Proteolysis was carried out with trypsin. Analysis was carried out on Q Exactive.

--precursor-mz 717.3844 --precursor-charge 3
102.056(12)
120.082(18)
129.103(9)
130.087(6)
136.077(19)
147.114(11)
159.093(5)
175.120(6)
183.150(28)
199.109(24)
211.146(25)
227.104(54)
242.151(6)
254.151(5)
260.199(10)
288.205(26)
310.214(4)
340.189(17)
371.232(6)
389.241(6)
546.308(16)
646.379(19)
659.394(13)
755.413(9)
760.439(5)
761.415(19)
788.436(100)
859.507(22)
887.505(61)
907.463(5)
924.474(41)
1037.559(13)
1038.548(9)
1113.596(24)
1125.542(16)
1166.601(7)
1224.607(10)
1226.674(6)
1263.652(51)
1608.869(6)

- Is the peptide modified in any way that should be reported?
  None.

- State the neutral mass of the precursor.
  Computed: 2149.131 Da. Method: (m/z − 1.00728) × 3.

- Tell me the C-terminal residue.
  K, lysine.

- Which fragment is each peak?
  147.114: y1
260.199: y2
389.241: y3
646.379: y6
761.415: y7
924.474: y8
1037.559: y9
1166.601: y10
1263.652: y11
546.308: b4
659.394: b5
788.436: b6
887.505: b7
1113.596: b9
1226.674: b10
129.103: y1-18
130.087: y1-17
371.232: y3-18
760.439: a6
859.507: a7
199.109: int. PE-28
227.104: int. PE
340.189: int. PEI
102.056: Imm-E
120.082: Imm-F
136.077: Imm-Y

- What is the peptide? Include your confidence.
  RLFEIEVPEIYDGTVELK
Confidence: secure, 99%
Lower-ranked matches: none found

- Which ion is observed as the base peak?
  The m/z 788.436 peak is b6, meaning the first 6 residues (RLFEIE), charge 1+.

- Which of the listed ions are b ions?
  b4, b5, b6, b7, b9 and b10.

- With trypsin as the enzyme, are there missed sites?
  The enzyme failed to cut after R1, giving a count of 1.